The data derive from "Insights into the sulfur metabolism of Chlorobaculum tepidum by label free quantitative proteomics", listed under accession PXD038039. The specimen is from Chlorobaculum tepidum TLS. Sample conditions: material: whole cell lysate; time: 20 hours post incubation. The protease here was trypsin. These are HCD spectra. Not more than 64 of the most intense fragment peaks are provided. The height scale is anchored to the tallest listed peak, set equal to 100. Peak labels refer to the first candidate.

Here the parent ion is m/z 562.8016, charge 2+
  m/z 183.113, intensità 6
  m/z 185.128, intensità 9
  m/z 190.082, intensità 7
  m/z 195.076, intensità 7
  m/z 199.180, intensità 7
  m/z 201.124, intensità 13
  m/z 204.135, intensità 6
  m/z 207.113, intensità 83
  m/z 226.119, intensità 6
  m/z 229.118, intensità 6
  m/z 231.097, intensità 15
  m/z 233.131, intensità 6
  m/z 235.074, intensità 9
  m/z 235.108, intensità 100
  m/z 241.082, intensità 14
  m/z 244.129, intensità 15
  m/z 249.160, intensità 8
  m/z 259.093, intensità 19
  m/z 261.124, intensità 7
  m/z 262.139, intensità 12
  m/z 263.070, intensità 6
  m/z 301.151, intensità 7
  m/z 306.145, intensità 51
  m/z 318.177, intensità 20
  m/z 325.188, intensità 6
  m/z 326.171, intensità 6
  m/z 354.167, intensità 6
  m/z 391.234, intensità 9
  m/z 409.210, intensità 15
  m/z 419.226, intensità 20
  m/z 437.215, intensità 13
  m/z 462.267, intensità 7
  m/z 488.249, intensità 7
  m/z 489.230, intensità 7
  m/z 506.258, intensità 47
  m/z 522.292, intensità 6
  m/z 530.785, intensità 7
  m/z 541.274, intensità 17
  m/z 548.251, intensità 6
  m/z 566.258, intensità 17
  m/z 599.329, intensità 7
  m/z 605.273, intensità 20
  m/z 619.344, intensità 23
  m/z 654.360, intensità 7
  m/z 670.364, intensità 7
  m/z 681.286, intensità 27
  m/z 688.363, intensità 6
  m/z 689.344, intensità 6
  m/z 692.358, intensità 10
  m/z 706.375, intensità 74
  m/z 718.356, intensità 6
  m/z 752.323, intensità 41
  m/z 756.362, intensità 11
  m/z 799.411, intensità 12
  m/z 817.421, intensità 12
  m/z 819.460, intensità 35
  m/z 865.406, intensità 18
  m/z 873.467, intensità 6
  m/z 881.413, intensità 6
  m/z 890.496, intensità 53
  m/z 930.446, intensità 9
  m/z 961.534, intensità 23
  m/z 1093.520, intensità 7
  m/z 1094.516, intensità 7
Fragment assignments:
204.135 y2 +GK
318.177 y3 +N
819.460 y8
890.496 y9 +A
961.534 y10 +A
235.108 b2 +YA
306.145 b3 +A
419.226 b4 +L
506.258 b5 +S
619.344 b6 +I
706.375 b7 +S
301.151 y3-NH3
489.230 y5-NH3
689.344 y7-NH3
873.467 y9-NH3
488.249 b5-H2O
688.363 b7-H2O
207.113 a2
391.234 a4
183.113 LS-H2O internal
185.128 AL internal
201.124 LS internal
Suggested sequence: YAALSISTNGK (very strong, 99%)
Molecular formula: C49H81N13O17
Mass error: +1.2 ppm
Bonds covered: 9 of 10
Organism: Chlorobaculum tepidum
Neutral mass: 1123.589 Da
Residues whose order the peaks leave open: G10-K11
Apparently also in the isolation window: EEIADEFDR, 2+, precursor 562.25. Ions: b2 259.093, y3 437.215, y4 566.258, y5 681.286, y6 752.323, y7 865.406